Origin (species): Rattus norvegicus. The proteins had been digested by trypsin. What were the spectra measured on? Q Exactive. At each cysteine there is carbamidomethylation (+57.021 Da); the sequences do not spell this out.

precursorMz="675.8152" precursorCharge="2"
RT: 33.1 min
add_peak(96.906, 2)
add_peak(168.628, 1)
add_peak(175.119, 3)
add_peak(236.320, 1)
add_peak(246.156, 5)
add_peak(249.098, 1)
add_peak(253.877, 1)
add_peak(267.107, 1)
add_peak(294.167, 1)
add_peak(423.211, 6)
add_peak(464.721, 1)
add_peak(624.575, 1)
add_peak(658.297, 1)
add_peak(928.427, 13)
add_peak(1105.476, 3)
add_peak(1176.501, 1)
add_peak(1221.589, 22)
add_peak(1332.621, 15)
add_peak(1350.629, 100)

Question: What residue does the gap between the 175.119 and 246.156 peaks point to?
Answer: Between the peaks lies a gap of 71.037, matching alanine (A), for which the residue mass is 71.037.

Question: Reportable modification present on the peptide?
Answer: None.

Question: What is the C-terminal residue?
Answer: Arginine, written R.

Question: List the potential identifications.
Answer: EHRPPCAQEAR
Conf.: good
Alternatives: none found

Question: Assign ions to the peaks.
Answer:
1350.63	prec
1221.59	y10
928.43	y8
423.21	b3
246.16	y2
175.12	y1
1105.48	b9
1176.50	b10
464.72	y8^2
267.11	b2
249.10	b2-18

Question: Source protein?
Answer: Sequestosome-1 (Sqstm1, O08623), residues 106 to 116.

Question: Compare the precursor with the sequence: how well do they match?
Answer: By calculation the m/z is 675.8202, which means an error of -7.4 ppm.

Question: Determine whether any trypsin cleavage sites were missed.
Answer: It has none.